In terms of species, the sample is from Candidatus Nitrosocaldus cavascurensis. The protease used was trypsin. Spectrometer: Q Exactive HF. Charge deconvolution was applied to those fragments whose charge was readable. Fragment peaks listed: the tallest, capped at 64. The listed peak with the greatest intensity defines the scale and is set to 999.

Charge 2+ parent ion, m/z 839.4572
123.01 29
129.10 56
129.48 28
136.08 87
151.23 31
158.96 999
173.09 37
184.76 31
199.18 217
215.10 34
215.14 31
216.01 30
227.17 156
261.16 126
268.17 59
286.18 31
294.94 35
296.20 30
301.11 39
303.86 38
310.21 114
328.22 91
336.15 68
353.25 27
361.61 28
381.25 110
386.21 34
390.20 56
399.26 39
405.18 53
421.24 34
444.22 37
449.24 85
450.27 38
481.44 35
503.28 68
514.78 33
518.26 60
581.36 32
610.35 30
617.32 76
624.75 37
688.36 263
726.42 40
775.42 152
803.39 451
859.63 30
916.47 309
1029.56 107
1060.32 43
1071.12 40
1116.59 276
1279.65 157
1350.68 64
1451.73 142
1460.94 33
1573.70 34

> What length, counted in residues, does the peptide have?
Length: 15 residues.

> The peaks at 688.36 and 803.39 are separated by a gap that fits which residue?
Subtraction gives 115.03, which matches the residue mass of asparagine (N) with deamidation (115.03).

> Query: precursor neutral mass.
The expression (m/z − 1.00728) × 2 evaluates to 1676.900 Da.

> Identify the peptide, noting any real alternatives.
{"ILTAYSILN[Deamidated]ANLENK": 0.99}

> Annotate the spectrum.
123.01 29 none
129.10 56 y1-H2O
129.48 28 none
136.08 87 Imm-Y
151.23 31 none
158.96 999 none
173.09 37 internal TA
184.76 31 none
199.18 217 a2
215.10 34 none
215.14 31 internal LT
216.01 30 none
227.17 156 b2
261.16 126 y2
268.17 59 internal LTA-H2O
286.18 31 internal LTA
294.94 35 none
296.20 30 none
301.11 39 internal N[Deamidated]AN
303.86 38 none
310.21 114 b3-H2O
328.22 91 b3
336.15 68 internal TAY
353.25 27 none
361.61 28 none
381.25 110 b4-H2O
386.21 34 none
390.20 56 y3
399.26 39 b4
405.18 53 none
421.24 34 none
444.22 37 none
449.24 85 internal LTAY
450.27 38 none
481.44 35 none
503.28 68 y4
514.78 33 none
518.26 60 none
581.36 32 none
610.35 30 none
617.32 76 y5
624.75 37 none
688.36 263 y6
726.42 40 none
775.42 152 none
803.39 451 y7
859.63 30 none
916.47 309 y8
1029.56 107 y9
1060.32 43 none
1071.12 40 none
1116.59 276 y10
1279.65 157 y11
1350.68 64 y12
1451.73 142 y13
1460.94 33 none
1573.70 34 none

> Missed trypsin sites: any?
Zero.

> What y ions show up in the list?
y2, y3, y4, y5, y6, y7, y8, y9, y10, y11, y12 and y13.

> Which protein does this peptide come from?
Putative membrane protein (NCAV_0243, A0A2K5AP76), residues 231 to 245.